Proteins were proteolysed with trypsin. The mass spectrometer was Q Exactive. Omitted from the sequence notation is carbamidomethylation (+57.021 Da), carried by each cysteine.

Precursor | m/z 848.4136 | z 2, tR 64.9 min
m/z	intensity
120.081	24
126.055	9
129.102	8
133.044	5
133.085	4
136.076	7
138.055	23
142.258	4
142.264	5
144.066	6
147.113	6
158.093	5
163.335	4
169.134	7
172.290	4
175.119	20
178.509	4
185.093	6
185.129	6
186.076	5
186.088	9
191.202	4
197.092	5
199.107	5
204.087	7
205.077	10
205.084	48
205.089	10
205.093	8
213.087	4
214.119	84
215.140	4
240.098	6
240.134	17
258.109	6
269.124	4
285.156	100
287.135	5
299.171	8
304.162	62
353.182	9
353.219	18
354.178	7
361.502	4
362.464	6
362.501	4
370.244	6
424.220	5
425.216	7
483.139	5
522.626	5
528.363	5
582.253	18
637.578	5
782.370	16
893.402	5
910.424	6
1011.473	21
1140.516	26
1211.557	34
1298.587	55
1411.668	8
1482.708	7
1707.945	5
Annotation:
175.119 y_1
304.162 y_2
582.253 y_4
782.370 y_6
910.424 y_7
1011.473 y_8
1140.516 y_9
1211.557 y_10
1298.587 y_11
1411.668 y_12
1482.708 y_13
214.119 b_2
285.156 b_3
158.093 y_1-NH3
287.135 y_2-NH3
893.402 y_7-NH3
197.092 b_2-NH3
185.129 int AL
186.088 int NA
299.171 int NAL
136.076 immonium Y
Candidate: VNALSAETQSLYDER
Confidence in the match: 99%
Next best: none
Modified residues: none
Formula: C71H114N20O28
Share of listed intensity explained: 59%
Cleavages seen: 11 of 14
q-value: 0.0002
Measured neutral mass: 1694.813 Da
Order taken from the database: V1-N2, S10-L11, Y12-D13